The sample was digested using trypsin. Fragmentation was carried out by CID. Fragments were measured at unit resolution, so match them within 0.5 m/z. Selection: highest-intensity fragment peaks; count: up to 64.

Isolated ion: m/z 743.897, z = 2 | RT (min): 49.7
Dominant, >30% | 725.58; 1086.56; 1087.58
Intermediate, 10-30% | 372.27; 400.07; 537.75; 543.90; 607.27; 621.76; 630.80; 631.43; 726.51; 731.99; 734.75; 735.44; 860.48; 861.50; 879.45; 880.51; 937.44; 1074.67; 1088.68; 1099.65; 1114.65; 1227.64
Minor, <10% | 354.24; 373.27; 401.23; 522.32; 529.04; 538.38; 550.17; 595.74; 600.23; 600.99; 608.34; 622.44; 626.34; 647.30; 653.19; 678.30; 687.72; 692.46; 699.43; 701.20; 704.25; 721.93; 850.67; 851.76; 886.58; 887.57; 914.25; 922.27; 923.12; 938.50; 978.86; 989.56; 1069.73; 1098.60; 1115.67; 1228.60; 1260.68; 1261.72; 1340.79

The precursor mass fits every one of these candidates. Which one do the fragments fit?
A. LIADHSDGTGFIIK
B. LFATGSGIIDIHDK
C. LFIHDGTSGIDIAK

A, i.e. LIADHSDGTGFIIK. For the b and y ions, the match counts are 15 for A, 4 for B and 4 for C.

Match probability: 99%
Fragment ions: 1086.56 a11, 734.75 p-H2O 2+, 630.80 y12 2+, 937.44 y9, 735.44 y7, 1227.64 b12, 1074.67 y10, 537.75 y10 2+, 1114.65 b11, 1260.68 y12, 550.17 b5, 850.67 y8, 938.50 y9 iso1, 1340.79 b13, 1115.67 b11 iso1, 1228.60 b12 iso1, 522.32 a5, 851.76 y8 iso1, 1261.72 y12 iso1